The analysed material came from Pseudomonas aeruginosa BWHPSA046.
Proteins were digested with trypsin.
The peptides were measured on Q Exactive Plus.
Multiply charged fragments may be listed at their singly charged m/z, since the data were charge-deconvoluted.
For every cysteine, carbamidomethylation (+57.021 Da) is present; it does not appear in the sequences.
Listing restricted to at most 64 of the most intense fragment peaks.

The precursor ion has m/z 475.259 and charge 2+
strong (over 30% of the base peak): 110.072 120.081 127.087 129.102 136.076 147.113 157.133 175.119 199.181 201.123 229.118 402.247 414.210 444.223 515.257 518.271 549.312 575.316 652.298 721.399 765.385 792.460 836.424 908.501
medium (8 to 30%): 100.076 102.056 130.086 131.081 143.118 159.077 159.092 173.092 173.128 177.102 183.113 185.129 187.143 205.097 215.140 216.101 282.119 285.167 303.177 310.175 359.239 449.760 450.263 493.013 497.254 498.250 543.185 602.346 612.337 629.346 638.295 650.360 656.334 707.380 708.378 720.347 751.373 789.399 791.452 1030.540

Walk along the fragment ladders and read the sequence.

The uncharged mass of the precursor at m/z 475.259 (2+) is 948.503 Da.

From a start of water plus a proton (19.018), the y ions read from the C-terminal end:
y1 175.119: +156.101 = R
y ion 402.247: +227.128 = possibly A + R, or L/I + N, or Q + V (order not shown)
y ion 549.312: +147.065 = F
y ion 650.360: +101.048 = T
y ion 721.399: +71.039 = A
y ion 836.424: +115.025 = D
Final y -> MH+: 113.09 = L/I

The steps fix LDATF<gap 227.128>R, where a mass stands for residues that they leave open. Read L as L or I.

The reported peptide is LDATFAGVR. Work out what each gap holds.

The gap of 227.128 is AGV, calculated 227.127.
The whole peptide comes to 948.503 Da, against 948.503 measured.

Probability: 99%
Fragment ions: immonium F (120.081), y1 (175.119), a2 (201.123), b2 (229.118), y4 (402.247), y5 (549.312), y6 (650.360), y7 (721.399), y8 (836.424)